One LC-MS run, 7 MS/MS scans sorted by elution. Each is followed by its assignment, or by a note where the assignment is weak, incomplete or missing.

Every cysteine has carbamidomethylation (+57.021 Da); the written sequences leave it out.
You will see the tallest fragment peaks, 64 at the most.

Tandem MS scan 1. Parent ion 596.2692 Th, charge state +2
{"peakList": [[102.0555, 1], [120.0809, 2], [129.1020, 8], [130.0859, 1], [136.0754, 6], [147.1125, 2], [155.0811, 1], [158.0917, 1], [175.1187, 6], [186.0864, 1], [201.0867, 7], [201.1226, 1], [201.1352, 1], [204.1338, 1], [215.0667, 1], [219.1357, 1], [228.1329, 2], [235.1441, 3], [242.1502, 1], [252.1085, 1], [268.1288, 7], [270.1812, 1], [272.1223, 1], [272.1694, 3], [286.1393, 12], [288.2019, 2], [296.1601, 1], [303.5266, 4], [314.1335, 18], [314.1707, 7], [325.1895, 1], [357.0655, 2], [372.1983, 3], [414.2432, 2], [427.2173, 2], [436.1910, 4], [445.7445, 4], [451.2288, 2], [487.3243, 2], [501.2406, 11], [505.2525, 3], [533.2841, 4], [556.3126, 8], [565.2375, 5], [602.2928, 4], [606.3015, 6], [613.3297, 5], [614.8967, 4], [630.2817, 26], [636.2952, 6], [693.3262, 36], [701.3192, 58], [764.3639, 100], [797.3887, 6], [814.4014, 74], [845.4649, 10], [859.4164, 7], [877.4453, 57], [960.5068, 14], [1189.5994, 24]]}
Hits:
  (+27.99)-EGVLAEENM(+15.99)R (0.35)
Annotated peaks: 814.4014 y7-CH4SO; 701.3192 y6-CH4SO; 630.2817 y5-CH4SO; 314.1335 b3; 286.1393 a3; 501.2406 y4-CH4SO; 175.1187 y1; 565.2375 y4; 436.1910 y3; 372.1983 y3-CH4SO; 427.2173 b4; 215.0667 b2; 102.0555 imm E; 158.0917 y1-NH3

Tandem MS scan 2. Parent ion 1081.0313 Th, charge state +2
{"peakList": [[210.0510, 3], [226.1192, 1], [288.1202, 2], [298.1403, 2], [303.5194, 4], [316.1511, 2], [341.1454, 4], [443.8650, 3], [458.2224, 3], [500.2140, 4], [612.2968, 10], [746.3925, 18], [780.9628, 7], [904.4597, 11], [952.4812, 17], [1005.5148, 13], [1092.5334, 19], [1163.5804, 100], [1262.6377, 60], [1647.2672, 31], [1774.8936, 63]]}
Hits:
  VSEAPAGDTAVASTSAPAGQAFR (0.90)
Explained intensity: 81%
Bond coverage: 9 of 22
From protein: Uncharacterized protein (CHLRE_02g111800v5, A0A2K3E312)
Peptide ends: one end was not made by the enzyme
Annotated peaks: 1163.5804 y12; 1774.8936 y19; 1262.6377 y13; 1092.5334 y11; 746.3925 y7; 1005.5148 y10; 904.4597 y9; 612.2968 b7; 341.1454 PAGD internal; 316.1511 b3; 298.1403 b3-H2O; 288.1202 SEA internal; 226.1192 PAG internal

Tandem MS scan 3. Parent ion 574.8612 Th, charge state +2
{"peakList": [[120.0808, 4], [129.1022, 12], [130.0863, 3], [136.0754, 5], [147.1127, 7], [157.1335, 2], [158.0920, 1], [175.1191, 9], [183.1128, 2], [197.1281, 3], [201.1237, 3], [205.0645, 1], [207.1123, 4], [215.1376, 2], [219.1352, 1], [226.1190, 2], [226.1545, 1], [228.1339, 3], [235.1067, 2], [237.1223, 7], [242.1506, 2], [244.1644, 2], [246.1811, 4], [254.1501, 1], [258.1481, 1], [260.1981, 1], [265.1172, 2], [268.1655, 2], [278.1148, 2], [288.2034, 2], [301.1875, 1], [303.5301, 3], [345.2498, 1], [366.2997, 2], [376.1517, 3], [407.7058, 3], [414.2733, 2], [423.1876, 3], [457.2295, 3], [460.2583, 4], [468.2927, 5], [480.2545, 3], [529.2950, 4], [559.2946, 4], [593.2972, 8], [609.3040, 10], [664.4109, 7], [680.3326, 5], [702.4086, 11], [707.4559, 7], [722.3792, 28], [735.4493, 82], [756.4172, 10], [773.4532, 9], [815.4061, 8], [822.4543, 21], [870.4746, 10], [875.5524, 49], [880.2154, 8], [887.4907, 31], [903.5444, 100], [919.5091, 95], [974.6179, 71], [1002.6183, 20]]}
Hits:
  (+27.99)-LVARPVAPAVK (0.80)
Annotated peaks: 903.5444 b9; 735.4493 b7; 974.6179 a10; 1002.6183 b10; 129.1022 y1-H2O; 147.1127 y1; 664.4109 b6; 707.4559 a7; 468.2927 b4; 246.1811 y2; 130.0863 y1-NH3; 414.2733 y4; 268.1655 PVA internal

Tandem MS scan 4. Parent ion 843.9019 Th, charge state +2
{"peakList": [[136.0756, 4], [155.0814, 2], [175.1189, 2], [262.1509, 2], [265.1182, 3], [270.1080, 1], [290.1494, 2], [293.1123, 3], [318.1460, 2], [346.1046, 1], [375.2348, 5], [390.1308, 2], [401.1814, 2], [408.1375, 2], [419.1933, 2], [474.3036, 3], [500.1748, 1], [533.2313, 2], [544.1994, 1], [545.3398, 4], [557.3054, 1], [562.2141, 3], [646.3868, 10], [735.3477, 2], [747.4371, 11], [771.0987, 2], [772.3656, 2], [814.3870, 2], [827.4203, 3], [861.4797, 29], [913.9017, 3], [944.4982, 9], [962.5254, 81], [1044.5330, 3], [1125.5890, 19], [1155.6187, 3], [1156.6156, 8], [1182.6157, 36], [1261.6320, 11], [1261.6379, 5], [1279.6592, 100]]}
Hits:
  (+27.99)-TYDPGYTNTTAVISR (0.85)
Explained intensity: 84%
Bond coverage: 13 of 14
From protein: Citrate synthase (CHLRE_03g149100v5, A0A2K3DVJ7)
Annotated peaks: 1279.6592 y12; 962.5254 y9; 1182.6157 y11; 861.4797 y8; 1125.5890 y10; 747.4371 y7; 646.3868 y6; 375.2348 y3; 545.3398 y5; 136.0756 imm Y; 562.2141 b5; 293.1123 b2; 474.3036 y4; 265.1182 a2; 155.0814 PG internal; 408.1375 b3; 318.1460 PGY internal; 262.1509 y2; 175.1189 y1; 390.1308 b3-H2O; 419.1933 PGYT internal; 533.2313 PGYTN internal; 544.1994 b5-H2O; 270.1080 DPG internal

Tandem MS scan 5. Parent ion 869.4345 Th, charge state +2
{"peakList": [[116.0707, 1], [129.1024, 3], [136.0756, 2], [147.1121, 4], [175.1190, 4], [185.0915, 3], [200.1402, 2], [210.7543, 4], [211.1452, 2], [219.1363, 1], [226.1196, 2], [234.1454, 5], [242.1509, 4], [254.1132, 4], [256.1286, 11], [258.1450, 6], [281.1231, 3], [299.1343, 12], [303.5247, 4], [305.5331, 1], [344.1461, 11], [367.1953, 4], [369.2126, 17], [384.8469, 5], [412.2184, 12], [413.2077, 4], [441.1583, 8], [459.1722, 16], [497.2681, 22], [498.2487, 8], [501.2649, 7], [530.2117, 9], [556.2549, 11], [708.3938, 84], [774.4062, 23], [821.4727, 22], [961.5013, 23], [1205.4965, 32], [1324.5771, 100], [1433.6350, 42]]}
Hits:
  (+27.99)-TDVDASSNVLPITYSK (0.90)
Explained intensity: 32%
Bond coverage: 8 of 15
From protein: Pyruvate kinase (CHLRE_06g280950v5, A0A2K3DPM5)
Annotated peaks: 708.3938 y6; 821.4727 y7; 459.1722 b4; 344.1461 b3; 530.2117 b5; 498.2487 y4; 441.1583 b4-H2O; 234.1454 y2; 147.1121 y1; 129.1024 y1-H2O; 136.0756 imm Y

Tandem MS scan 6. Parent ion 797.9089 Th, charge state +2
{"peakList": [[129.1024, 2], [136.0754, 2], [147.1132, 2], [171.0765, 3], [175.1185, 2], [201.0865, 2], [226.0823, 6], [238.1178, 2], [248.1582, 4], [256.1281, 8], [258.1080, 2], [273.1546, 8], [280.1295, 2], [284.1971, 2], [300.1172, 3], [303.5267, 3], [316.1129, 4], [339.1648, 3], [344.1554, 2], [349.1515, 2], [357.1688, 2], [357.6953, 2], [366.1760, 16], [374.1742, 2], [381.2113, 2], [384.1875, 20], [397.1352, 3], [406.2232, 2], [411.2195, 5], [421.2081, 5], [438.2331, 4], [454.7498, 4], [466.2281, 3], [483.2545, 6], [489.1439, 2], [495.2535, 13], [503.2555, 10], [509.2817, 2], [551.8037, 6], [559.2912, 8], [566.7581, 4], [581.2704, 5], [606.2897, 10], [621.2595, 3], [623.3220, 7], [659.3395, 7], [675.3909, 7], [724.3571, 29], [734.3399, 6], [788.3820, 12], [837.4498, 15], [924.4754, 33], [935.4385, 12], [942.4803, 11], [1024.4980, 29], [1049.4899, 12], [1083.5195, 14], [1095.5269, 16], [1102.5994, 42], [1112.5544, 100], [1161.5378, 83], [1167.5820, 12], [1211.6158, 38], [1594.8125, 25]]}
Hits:
  (+27.99)-LNQVSTSLTQNSFK (0.80)
Annotated peaks: 1112.5544 y10; 1211.6158 y11; 924.4754 y8; 724.3571 y6; 384.1875 b3; 1095.5269 y10-NH3; 366.1760 b3-H2O; 837.4498 y7; 1083.5195 b10-NH3; 495.2535 y4; 606.2897 y5-NH3; 256.1281 b2; 623.3220 y5; 483.2545 b4; 466.2281 b4-NH3; 381.2113 y3; 129.1024 y1-H2O; 349.1515 NSF internal; 147.1132 y1; 238.1178 b2-H2O; 344.1554 TQN internal

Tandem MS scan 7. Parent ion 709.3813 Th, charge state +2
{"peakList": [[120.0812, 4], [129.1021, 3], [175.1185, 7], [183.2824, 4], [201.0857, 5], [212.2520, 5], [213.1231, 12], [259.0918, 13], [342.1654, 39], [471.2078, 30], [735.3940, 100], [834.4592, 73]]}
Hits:
  (+27.99)-LAEELVSTATTVR (0.90)
Explained intensity: 94%
Bond coverage: 6 of 12
From protein: Uncharacterized protein (CHLRE_01g001100v5, A0A2K3E4N7)
Annotated peaks: 735.3940 y7; 834.4592 y8; 342.1654 b3; 471.2078 b4; 259.0918 EE internal; 213.1231 b2; 175.1185 y1; 201.0857 AE internal

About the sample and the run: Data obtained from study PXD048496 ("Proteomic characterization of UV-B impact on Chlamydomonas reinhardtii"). The sample comes from Chlamydomonas reinhardtii. The sample: material: cells, membrane-enriched pellet; treatment: control (UV-B blocked); time: 16 h; medium: High Salt Medium. Proteins were digested with trypsin. Acquired on Q Exactive HF.